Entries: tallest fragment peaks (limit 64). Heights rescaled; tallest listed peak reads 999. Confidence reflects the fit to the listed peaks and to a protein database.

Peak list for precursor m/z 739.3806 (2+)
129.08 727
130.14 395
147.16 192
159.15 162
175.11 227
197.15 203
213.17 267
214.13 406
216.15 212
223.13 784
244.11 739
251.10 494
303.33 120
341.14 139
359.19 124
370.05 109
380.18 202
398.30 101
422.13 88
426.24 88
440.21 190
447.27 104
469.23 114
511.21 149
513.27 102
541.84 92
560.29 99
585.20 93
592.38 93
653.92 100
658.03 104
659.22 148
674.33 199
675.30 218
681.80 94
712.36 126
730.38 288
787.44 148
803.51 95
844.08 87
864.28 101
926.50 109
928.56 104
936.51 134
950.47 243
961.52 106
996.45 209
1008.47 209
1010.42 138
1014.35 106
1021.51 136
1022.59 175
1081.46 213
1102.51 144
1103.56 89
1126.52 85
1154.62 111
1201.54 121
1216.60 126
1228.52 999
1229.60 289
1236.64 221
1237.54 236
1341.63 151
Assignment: QISQAYEVLSDPK (high, 99%)
Modifications: none | Molecular formula: C65H104N16O23 | Calculated monoisotopic mass: 1476.7460 Da | Intensity explained: 33% | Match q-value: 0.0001 | Protein: DnaJ homolog subfamily A member 1 (dnaja1.S, A0A974DST7) | Protein's organism: Xenopus laevis | Measured neutral mass: 1476.747 Da
Assignments: y1-H2O = 129.08; y1 = 147.16; a2 = 214.13; y2 = 244.11; y3-H2O = 341.14; y3 = 359.19; b4-NH3 = 440.21; b5-NH3 = 511.21; b6-NH3 = 674.33; precursor-H2O++ = 730.38; y7 = 787.44; y8 = 950.47; y9 = 1021.51; b10-NH3 = 1102.51; b10-NH3 13C = 1103.56; b11-H2O = 1216.60; y11 = 1236.64

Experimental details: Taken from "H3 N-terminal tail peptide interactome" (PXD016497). The sample was sourced from Xenopus laevis. Experimental condition: material: egg extract; extract: biotinylated H3.3 N-terminal tail peptide pull-down, streptavidin beads. The digestion used trypsin. Acquisition details: instrument Orbitrap Fusion, fragmentation HCD. Fragment masses are of low resolution, good to about 0.5 m/z.